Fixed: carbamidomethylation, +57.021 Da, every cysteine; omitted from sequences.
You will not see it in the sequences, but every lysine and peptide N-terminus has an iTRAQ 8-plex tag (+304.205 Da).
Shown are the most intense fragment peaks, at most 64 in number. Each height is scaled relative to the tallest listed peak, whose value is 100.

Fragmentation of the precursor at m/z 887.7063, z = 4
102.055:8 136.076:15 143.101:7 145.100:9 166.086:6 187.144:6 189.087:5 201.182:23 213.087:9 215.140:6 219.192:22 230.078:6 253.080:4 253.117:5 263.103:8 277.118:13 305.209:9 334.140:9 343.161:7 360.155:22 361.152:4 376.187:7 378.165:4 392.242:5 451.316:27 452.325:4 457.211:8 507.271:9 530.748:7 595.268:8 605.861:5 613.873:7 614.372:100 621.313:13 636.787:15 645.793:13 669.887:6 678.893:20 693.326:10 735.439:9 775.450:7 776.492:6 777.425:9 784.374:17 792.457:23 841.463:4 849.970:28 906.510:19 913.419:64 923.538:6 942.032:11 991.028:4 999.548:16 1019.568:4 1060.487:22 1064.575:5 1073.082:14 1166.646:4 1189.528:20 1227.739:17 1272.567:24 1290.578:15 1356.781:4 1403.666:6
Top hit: SDNYEFETLFDALDNIEPPTRPLDK - firm, 99%
Mods: only the fixed ones; Calculated monoisotopic mass: 3546.7980 Da; Error: -0.5 ppm; Source protein: Elongation factor 1-alpha (EF1a, G3EQI7); Position in protein: 36-60; Residues the ladder does not order: P18-R21, P22-D24
Peaks accounted for: 451.32 is y1, 776.49 is y4, 1227.74 is y8, 614.37 is y8(2+), 1356.78 is y9, 678.89 is y9(2+), 735.44 is y10(2+), 792.46 is y11(2+), 849.97 is y12(2+), 906.51 is y13(2+), 942.03 is y14(2+), 999.55 is y15(2+), 1073.08 is y16(2+), 392.24 is b1, 507.27 is b2, 621.31 is b3, 784.37 is b4, 913.42 is b5, 1060.49 is b6, 1189.53 is b7, 1290.58 is b8, 1403.67 is b9, 605.86 is y8-NH3(2+), 669.89 is y9-H2O(2+), 841.46 is y12-NH3(2+), 991.03 is y15-NH3(2+), 1064.58 is y16-NH3(2+), 1272.57 is b8-H2O, 187.14 is int TL-CO, 215.14 is int TL, 230.08 is int DN, 263.10 is int FD, 277.12 is int EF, 334.14 is int FDA, 343.16 is int LDN, 360.16 is int FET-H2O, 376.19 is int LFD, 378.17 is int FET, 102.06 is imm. E, 136.08 is imm. Y

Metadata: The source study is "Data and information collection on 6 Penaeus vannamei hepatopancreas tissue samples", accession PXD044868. Organism of origin: Penaeus vannamei. Conditions of this sample: material: hepatopancreas; treatment: white spot syndrome virus infection; time: 12 h post infection. The proteins underwent trypsin digestion. Acquisition instrument: Q Exactive HF.